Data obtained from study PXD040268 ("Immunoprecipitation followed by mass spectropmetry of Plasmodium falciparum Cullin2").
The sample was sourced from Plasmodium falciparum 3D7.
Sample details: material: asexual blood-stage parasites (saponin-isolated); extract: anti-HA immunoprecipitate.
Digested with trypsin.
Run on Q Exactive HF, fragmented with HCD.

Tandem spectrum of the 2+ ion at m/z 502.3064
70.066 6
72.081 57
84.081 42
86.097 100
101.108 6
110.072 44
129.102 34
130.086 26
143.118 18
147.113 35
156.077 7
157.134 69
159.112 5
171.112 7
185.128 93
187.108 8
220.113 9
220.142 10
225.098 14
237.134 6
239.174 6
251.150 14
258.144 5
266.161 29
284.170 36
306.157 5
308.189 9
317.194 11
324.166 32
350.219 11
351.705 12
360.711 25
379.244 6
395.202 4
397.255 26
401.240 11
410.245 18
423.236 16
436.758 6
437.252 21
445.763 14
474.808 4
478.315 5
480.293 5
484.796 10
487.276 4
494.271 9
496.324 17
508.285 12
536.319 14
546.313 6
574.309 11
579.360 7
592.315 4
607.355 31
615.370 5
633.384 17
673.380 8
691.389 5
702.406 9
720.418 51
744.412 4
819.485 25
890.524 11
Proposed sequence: KHIIN[+0.9840]HIK
Conf.: likely, 70%
Other candidates: LAVSKMLNK, unlikely, 10%; another sequence or form, unlikely, 20%
Neutral mass: 1002.598 Da
Peaks accounted for, taking the likeliest candidate: 147.11 is y1+ +K | 397.26 is y3+ +HI | 266.16 is b2+ +KH | 379.24 is b3+ +I | 607.36 is b5+ +IN[+0.9840] | 744.41 is b6+ +H | 129.10 is y1-H2O+ | 130.09 is y1-NH3+ | 494.27 is y4-H2O+ | 101.11 is a1+ | 579.36 is a5+ | 84.08 is imm(K-NH3) | 86.10 is imm(L/I) | 110.07 is imm(H)